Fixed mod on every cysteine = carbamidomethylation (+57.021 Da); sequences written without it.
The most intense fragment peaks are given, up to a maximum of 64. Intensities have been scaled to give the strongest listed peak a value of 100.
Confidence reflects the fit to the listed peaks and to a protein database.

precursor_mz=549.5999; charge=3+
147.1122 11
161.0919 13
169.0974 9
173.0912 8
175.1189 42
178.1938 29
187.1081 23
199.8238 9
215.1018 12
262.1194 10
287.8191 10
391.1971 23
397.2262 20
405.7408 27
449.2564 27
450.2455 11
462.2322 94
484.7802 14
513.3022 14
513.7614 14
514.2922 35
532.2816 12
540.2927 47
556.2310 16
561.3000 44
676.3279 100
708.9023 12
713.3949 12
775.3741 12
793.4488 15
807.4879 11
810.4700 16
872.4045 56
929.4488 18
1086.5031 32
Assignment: STKPVEDDVDVASER (confidence 99%)
Modifications: none; Calculated mass: 1645.7795 Da; Error: -1.0 ppm; Bond coverage: 7 of 14; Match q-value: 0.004; Protein: ATP-binding cassette sub-family A member 2 (ABCA2, Q9BZC7); Location: 2023-2037; Taxon: Homo sapiens; Observed mass: 1645.778 Da
Interpreted peaks:
147.1122 11 n/a
161.0919 13 a2
169.0974 9 n/a
173.0912 8 n/a
175.1189 42 y1
178.1938 29 n/a
187.1081 23 int. DV-CO
199.8238 9 n/a
215.1018 12 int. DV
262.1194 10 n/a
287.8191 10 n/a
391.1971 23 y3
397.2262 20 n/a
405.7408 27 n/a
449.2564 27 n/a
450.2455 11 n/a
462.2322 94 y4
484.7802 14 n/a
513.3022 14 b5
513.7614 14 n/a
514.2922 35 n/a
532.2816 12 n/a
540.2927 47 n/a
556.2310 16 n/a
561.3000 44 y5
676.3279 100 y6
708.9023 12 n/a
713.3949 12 n/a
775.3741 12 n/a
793.4488 15 n/a
807.4879 11 n/a
810.4700 16 n/a
872.4045 56 b8
929.4488 18 n/a
1086.5031 32 b10

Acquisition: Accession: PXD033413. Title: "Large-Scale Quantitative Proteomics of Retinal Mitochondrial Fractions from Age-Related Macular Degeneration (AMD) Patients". The sample is from Homo sapiens. The digestion used trypsin. The spectra were recorded on Orbitrap Fusion Lumos.